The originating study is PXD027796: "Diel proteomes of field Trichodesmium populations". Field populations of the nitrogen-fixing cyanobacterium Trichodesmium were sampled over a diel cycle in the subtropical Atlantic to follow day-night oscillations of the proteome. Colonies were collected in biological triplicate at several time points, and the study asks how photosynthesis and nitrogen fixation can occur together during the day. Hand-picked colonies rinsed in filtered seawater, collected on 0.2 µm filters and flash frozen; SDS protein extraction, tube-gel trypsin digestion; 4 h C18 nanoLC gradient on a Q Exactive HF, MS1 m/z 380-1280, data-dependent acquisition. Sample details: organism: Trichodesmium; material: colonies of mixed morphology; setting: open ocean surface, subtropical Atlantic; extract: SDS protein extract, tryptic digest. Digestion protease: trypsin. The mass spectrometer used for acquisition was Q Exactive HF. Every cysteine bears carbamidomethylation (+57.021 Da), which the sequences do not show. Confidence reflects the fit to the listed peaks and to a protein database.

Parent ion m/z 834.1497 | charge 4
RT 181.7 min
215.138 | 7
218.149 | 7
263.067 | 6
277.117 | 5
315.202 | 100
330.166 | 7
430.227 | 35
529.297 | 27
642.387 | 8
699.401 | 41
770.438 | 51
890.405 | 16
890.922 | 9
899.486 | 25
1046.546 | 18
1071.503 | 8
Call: VKEKDFNTGFNAANNEFVDM[Oxidation]FEAGIVDPAK
Chance of being right: 90%
Share of listed intensity explained: 92%
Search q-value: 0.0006
Neutral mass: 3332.570 Da
Residues whose order the peaks leave open: V1-E16, F17-M20, A29-K30
Peaks accounted for:
y2	218.149
DM[Oxidation] internal	263.067
EF internal	277.117
y3	315.202
y4	430.227
y5	529.297
y6	642.387
y7	699.401
y8	770.438
b16 2+	890.405
y9	899.486
y10	1046.546